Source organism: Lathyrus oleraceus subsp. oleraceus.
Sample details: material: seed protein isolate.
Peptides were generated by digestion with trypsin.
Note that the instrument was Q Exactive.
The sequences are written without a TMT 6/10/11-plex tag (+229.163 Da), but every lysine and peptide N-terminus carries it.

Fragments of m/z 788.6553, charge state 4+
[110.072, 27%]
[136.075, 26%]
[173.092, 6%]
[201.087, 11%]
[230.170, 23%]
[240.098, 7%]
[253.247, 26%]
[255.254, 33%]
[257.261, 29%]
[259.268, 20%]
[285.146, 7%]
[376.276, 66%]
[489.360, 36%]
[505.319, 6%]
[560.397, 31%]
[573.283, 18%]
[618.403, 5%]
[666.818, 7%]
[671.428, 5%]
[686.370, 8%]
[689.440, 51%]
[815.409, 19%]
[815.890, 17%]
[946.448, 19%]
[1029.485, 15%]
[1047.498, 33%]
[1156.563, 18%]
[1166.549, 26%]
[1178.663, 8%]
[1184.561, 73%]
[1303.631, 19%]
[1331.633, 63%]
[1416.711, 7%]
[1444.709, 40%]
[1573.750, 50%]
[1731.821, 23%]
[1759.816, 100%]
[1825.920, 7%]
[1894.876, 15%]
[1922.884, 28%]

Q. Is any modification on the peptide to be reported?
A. None.

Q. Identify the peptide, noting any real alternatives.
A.
* NNDLEMTHFIEGEYLAEQVEAIK 99%

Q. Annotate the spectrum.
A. y1 376.276 | y2 489.360 | y3 560.397 | y4 689.440 | b3 573.283 | b4 686.370 | b5 815.409 | b6 946.448 | b7 1047.498 | b8 1184.561 | b9 1331.633 | b10 1444.709 | b11 1573.750 | b12(2+) 815.890 | b13 1759.816 | b14 1922.884 | y4-18 671.428 | b7-18 1029.485 | b8-18 1166.549 | a8 1156.563 | a9 1303.631 | a10 1416.711 | a13 1731.821 | a14 1894.876 | internal-AE-28 173.092 | internal-AE 201.087 | Imm-H 110.072 | Imm-Y 136.075 | whole tag 230.170

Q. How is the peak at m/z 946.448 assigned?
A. m/z 946.448 is labelled b6, which refers to the first 6 residues (NNDLEM), charge 1+.